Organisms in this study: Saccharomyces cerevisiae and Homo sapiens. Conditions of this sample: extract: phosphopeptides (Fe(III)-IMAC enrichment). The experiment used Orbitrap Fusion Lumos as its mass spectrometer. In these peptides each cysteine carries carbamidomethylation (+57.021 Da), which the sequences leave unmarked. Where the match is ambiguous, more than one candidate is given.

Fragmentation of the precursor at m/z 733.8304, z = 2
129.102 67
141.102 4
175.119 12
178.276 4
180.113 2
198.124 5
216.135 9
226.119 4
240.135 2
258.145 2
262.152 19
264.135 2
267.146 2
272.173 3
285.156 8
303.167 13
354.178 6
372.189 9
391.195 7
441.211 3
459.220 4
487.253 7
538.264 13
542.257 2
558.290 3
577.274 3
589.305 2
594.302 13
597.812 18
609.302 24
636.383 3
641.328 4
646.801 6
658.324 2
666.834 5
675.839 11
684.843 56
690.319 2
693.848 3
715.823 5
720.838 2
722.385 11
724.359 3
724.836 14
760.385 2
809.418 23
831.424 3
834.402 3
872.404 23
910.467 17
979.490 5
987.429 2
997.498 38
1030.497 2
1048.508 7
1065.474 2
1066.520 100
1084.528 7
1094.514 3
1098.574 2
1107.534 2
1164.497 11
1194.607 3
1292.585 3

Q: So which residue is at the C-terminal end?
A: Arginine, written R.

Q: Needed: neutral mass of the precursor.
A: Multiplying (m/z − 1.00728) by 2 gives a neutral mass of 1465.646 Da.

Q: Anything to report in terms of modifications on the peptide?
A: Yes, it has phosphorylation on S4.

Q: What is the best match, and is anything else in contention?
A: SSKS[Phospho]STSLAFESR (prob. 90%); or SSKSS[Phospho]TSLAFESR (prob. 10%)
Same sequence; the site is what is uncertain.

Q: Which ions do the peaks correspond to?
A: 175.119 is y1, 198.124 is int(SK-H2O), 216.135 is int(SK), 262.152 is y2, 285.156 is b3-H2O, 303.167 is b3, 372.189 is b4-H3PO4, 391.195 is y3, 459.220 is b5-H3PO4, 538.264 is y4, 597.812 is y11-H3PO4^2, 609.302 is y5, 641.328 is y12-H3PO4^2, 646.801 is y11^2, 684.843 is parent-H3PO4^2, 690.319 is y12^2, 722.385 is y6, 760.385 is b8-H3PO4, 809.418 is y7, 831.424 is b9-H3PO4, 910.467 is y8, 979.490 is y9-H2O, 997.498 is y9, 1066.520 is y10-H3PO4, 1107.534 is b11-H3PO4, 1164.497 is y10

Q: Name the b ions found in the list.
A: b3.

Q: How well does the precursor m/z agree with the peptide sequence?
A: The calculated m/z comes out at 733.8298, for an error of +0.8 ppm.